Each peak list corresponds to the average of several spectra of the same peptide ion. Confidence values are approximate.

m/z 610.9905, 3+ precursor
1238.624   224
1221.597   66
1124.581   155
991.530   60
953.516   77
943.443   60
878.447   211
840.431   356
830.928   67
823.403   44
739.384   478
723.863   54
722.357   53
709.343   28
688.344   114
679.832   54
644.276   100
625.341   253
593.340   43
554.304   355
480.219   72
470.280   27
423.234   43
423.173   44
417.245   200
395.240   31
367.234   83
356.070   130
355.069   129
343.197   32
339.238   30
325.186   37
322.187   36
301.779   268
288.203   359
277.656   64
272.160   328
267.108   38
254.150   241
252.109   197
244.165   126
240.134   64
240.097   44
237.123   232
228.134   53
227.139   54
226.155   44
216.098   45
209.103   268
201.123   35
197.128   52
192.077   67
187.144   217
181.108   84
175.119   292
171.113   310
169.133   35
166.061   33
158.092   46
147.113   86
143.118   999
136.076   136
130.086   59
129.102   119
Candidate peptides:
1. GITLAHNGNLTNAHELR: confident
Formula: C77H127N27O25; Share of listed intensity explained: 75%; Bonds covered: 14 of 16; From protein: Amidophosphoribosyltransferase (purF, P0AG16); Protein positions: 96-112; Taxon: Escherichia coli; Residues the ladder does not order: G1-I2, G8-N9
Matched peaks: {"143.118": "a2", "158.092": "y1-NH3", "171.113": "b2", "175.119": "y1", "181.108": "internal AH-CO", "209.103": "internal AH", "216.098": "internal TN", "228.134": "internal NL", "244.165": "a3", "252.109": "internal HN", "254.150": "b3-H2O", "267.108": "internal HE", "272.160": "b3", "277.656": "y4 2+", "288.203": "y2", "322.187": "internal LAH", "367.234": "b4-H2O", "417.245": "y3", "423.173": "internal HNGN", "423.234": "internal TLAH", "554.304": "y4", "593.340": "b6", "625.341": "y5", "679.832": "y12-NH3 2+", "688.344": "y12 2+", "722.357": "y6-NH3", "723.863": "y13 2+", "739.384": "y6", "823.403": "y7-NH3", "830.928": "y15 2+", "840.431": "y7", "878.447": "b9", "953.516": "y8", "991.530": "b10", "1124.581": "y10", "1221.597": "y11-NH3", "1238.624": "y11"}

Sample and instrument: The specimen is from Escherichia coli. Fragmentation technique: HCD.